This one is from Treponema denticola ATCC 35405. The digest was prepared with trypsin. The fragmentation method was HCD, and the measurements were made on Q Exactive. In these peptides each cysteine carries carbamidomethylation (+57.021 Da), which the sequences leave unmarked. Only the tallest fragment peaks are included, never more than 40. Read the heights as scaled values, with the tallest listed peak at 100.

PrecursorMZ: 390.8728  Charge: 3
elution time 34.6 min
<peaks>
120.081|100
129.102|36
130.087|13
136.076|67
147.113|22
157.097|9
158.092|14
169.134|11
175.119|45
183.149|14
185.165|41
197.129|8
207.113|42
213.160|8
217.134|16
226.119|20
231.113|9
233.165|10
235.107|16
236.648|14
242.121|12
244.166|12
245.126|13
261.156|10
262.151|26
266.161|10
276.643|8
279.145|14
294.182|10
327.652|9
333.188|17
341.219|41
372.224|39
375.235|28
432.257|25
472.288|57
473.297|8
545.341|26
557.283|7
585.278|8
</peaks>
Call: HKN[Deamidated]GFNPLSR [0.90]
Mods: deamidation on N3
Molecular formula: C51H79N17O15
Mass error: +2.1 ppm
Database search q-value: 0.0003
Protein's organism: Treponema denticola
Precursor neutral mass: 1169.597 Da
Fragment annotation:
120.081,F immonium
158.092,y1-NH3
175.119,y1
236.648,y4 2+
245.126,y2-NH3
262.151,y2
266.161,b2
375.235,y3
472.288,y4
557.283,a5
585.278,b5